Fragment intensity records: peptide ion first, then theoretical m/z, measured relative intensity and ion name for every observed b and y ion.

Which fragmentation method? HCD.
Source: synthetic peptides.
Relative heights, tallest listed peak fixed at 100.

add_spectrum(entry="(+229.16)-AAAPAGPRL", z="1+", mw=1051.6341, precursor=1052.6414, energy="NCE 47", ms2=[(301.207,87,"b1"),(372.244,100,"b2"),(385.256,2,"y3"),(442.277,3,"y4"),(443.282,51,"b3"),(540.334,4,"b4"),(610.367,2,"y6"),(611.371,7,"b5"),(668.393,3,"b6")])

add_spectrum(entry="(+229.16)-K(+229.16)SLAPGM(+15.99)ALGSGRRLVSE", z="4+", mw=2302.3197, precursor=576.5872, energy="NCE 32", ms2=[(235.092,25,"y2"),(394.276,50,"b3^2"),(429.794,75,"b4^2"),(506.831,50,"b6^2"),(572.825,100,"y11^2"),(580.349,50,"b7^2"),(615.868,50,"b8^2")])

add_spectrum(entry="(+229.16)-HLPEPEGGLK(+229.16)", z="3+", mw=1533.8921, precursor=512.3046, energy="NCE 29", ms2=[(240.660,3,"b2^2"),(245.184,2,"y2^2"),(289.187,8,"b3^2"),(353.708,35,"b4^2"),(367.229,18,"b1"),(376.276,28,"y1"),(402.234,16,"b5^2"),(415.253,100,"y6^2"),(466.756,16,"b6^2"),(480.313,63,"b2"),(489.360,9,"y2"),(495.266,5,"b7^2"),(523.777,12,"b8^2"),(528.300,5,"y8^2"),(546.381,17,"y3"),(577.366,1,"b3"),(580.319,1,"b9^2"),(603.403,70,"y4"),(706.409,79,"b4"),(732.445,20,"y5"),(829.498,30,"y6"),(932.504,2,"b6"),(958.541,3,"y7"),(1046.547,2,"b8")])

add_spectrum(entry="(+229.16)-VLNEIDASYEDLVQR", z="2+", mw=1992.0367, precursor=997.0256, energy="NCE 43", ms2=[(175.119,64,"y1"),(303.178,16,"y2"),(329.239,100,"b1"),(402.246,11,"y3"),(442.323,43,"b2"),(515.330,73,"y4"),(556.366,42,"b3"),(630.357,14,"y5"),(685.408,58,"b4"),(759.400,4,"y6"),(798.492,13,"b5"),(913.519,40,"b6"),(922.463,3,"y7"),(984.556,9,"b7"),(1009.495,3,"y8"),(1071.588,7,"b8"),(1080.532,21,"y9"),(1195.559,3,"y10"),(1308.643,2,"y11"),(1478.721,2,"b11")])

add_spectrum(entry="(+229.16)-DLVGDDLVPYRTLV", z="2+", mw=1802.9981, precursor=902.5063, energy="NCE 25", ms2=[(345.197,40,"b1"),(458.281,20,"b2"),(557.350,34,"b3"),(614.371,6,"b4"),(729.398,59,"b5"),(730.411,16,"y13^2"),(736.901,20,"b11^2"),(748.435,60,"y6"),(787.425,7,"b12^2"),(843.967,30,"b13^2"),(844.425,100,"b6"),(847.504,9,"y7"),(957.509,16,"b7"),(960.588,64,"y8"),(1056.578,60,"b8"),(1075.615,37,"y9"),(1247.663,22,"y11"),(1346.731,10,"y12"),(1459.816,8,"y13")])

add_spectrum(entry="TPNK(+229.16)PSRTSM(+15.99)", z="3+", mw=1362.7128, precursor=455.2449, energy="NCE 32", ms2=[(166.053,10,"y1"),(199.108,9,"b2"),(313.151,3,"b3"),(335.708,21,"b4^2"),(347.663,7,"y6^2"),(526.292,19,"y7^2"),(583.313,45,"y8^2"),(597.266,12,"y5"),(599.841,13,"b9^2"),(631.840,15,"y9^2"),(694.319,100,"y6")])

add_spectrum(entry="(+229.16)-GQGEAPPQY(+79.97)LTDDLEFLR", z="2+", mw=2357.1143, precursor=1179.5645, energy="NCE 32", ms2=[(175.119,13,"y1"),(287.192,5,"b1"),(288.203,3,"y2"),(415.250,10,"b2"),(435.271,10,"y3"),(472.272,6,"b3"),(564.314,4,"y4"),(601.314,49,"b4"),(672.351,100,"b5"),(677.398,35,"y5"),(769.404,6,"b6"),(792.425,24,"y6"),(795.366,1,"y12^2"),(843.892,9,"y13^2"),(907.452,3,"y7"),(994.516,3,"b8"),(1008.500,4,"y8"),(1121.584,9,"y9"),(1237.545,3,"b9"),(1350.629,3,"b10"),(1364.613,2,"y10"),(1451.677,1,"b11"),(1566.704,4,"b12"),(1589.725,7,"y12"),(1681.731,5,"b13"),(1686.777,29,"y13"),(1757.815,5,"y14"),(1794.815,1,"b14"),(1923.857,2,"b15"),(1943.879,1,"y16")])

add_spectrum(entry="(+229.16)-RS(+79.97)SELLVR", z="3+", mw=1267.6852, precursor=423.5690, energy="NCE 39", ms2=[(175.119,100,"y1"),(193.639,45,"b1^2"),(194.139,8,"y3^2"),(274.187,35,"y2"),(277.138,16,"b2^2"),(320.654,2,"b3^2"),(385.176,30,"b4^2"),(386.271,5,"b1"),(387.271,66,"y3"),(441.718,15,"b5^2"),(442.218,7,"y7^2"),(500.355,45,"y4"),(629.398,10,"y5"),(716.430,12,"y6")])

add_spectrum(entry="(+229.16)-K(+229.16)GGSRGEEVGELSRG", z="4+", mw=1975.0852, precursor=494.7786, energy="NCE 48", ms2=[(232.140,14,"y2"),(294.218,5,"b1^2"),(315.540,11,"b5^3"),(319.172,40,"y3"),(322.728,7,"b2^2"),(334.547,3,"b6^3"),(351.239,13,"b3^2"),(377.561,11,"b7^3"),(394.755,24,"b4^2"),(420.575,32,"b8^3"),(432.257,76,"y4"),(453.598,9,"b9^3"),(472.605,21,"b10^3"),(515.619,21,"b11^3"),(561.299,31,"y5"),(565.838,7,"b7^2"),(582.325,6,"b13^3"),(587.428,3,"b1"),(618.321,100,"y6"),(630.359,22,"b8^2"),(708.404,15,"b10^2"),(717.389,34,"y7"),(772.925,11,"b11^2"),(846.432,13,"y8"),(975.474,7,"y9"),(1032.496,16,"y10")])

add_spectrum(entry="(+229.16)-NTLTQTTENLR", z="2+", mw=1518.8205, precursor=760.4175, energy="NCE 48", ms2=[(175.119,72,"y1"),(288.203,12,"y2"),(344.213,87,"b1"),(402.246,12,"y3"),(445.261,100,"b2"),(531.289,3,"y4"),(558.345,43,"b3"),(632.336,1,"y5"),(659.393,21,"b4"),(733.384,2,"y6"),(787.451,7,"b5"),(861.442,1,"y7"),(888.499,2,"b6"),(962.490,1,"y8")])

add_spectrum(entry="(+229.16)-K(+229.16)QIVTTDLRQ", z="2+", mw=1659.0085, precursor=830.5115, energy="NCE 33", ms2=[(147.076,6,"y1"),(303.178,2,"y2"),(416.262,100,"y3"),(587.428,9,"b1"),(622.884,9,"b7^2"),(632.336,1,"y5"),(679.426,3,"b8^2"),(715.487,4,"b2"),(733.384,2,"y6"),(757.477,20,"b9^2"),(828.571,6,"b3"),(832.452,3,"y7"),(927.639,5,"b4"),(945.536,3,"y8"),(1073.595,3,"y9"),(1129.734,1,"b6"),(1244.761,51,"b7")])

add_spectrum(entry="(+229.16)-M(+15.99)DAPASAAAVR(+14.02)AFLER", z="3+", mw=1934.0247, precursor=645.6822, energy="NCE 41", ms2=[(175.119,100,"y1"),(304.162,5,"y2"),(377.206,2,"b1"),(403.238,2,"y6^2"),(417.246,5,"y3"),(452.772,2,"y7^2"),(488.290,2,"y8^2"),(492.233,10,"b2"),(523.809,2,"y9^2"),(559.327,9,"y10^2"),(563.270,17,"b3"),(564.314,9,"y4"),(602.844,3,"y11^2"),(635.351,26,"y5"),(638.362,2,"y12^2"),(686.888,25,"y13^2"),(722.407,45,"y14^2"),(731.360,3,"b5"),(779.920,11,"y15^2"),(818.392,2,"b6"),(889.429,2,"b7"),(1372.770,1,"y13")])

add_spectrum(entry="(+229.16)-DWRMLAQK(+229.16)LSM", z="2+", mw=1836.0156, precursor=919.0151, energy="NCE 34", ms2=[(345.197,14,"b1"),(653.880,1,"y9^2"),(687.378,3,"b3"),(707.432,3,"y4"),(744.432,9,"b8^2"),(746.920,100,"y10^2"),(800.974,8,"b9^2"),(835.491,4,"y5"),(844.490,10,"b10^2"),(906.528,4,"y6"),(1002.539,2,"b6"),(1019.612,3,"y7"),(1130.598,2,"b7"),(1150.653,4,"y8"),(1492.833,3,"y10")])

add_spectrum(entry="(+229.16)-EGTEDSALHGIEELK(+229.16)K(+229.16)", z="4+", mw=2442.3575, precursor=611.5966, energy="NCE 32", ms2=[(359.213,1,"b1"),(367.270,1,"y2^2"),(376.276,5,"y1"),(423.812,4,"y3^2"),(471.294,48,"y8^3"),(488.334,6,"y4^2"),(508.989,6,"y9^3"),(517.282,1,"b3"),(532.668,2,"y10^3"),(552.855,17,"y5^2"),(561.678,19,"y11^3"),(585.285,13,"b9^2"),(600.021,3,"y12^3"),(609.397,17,"y6^2"),(613.796,13,"b10^2"),(637.908,100,"y7^2"),(646.325,3,"b4"),(670.338,4,"b11^2"),(690.037,2,"b15^3"),(695.725,2,"y15^3"),(706.437,41,"y8^2"),(734.859,2,"b12^2"),(761.352,16,"b5"),(799.381,1,"b13^2"),(848.383,6,"b6"),(919.421,25,"b7"),(1032.505,28,"b8")])